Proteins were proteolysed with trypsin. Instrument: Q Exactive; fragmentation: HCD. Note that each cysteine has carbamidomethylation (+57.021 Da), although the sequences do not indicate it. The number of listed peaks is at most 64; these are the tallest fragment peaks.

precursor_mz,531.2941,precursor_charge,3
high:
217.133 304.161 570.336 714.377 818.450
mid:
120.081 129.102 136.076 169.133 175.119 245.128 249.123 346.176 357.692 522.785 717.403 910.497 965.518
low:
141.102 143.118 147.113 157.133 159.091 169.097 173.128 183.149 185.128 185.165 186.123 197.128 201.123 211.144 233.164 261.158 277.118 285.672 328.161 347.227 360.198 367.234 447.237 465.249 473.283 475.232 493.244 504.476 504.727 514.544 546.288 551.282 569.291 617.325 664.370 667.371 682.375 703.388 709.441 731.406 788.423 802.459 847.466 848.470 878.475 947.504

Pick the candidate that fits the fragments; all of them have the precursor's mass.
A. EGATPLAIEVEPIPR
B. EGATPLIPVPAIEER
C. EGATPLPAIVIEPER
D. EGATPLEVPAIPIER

Candidate B: EGATPLIPVPAIEER. A count of matched b and y ions gives 2 for A, 9 for B, 3 for C and 3 for D.

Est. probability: 99%
Interpreted peaks: 175.119 is y1; 304.161 is y2; 357.692 is y6^2; 447.237 is y8-NH3^2; 546.288 is y4; 551.282 is b6-H2O; 569.291 is b6; 617.325 is y5; 664.370 is b7-H2O; 682.375 is b7; 714.377 is y6; 910.497 is y8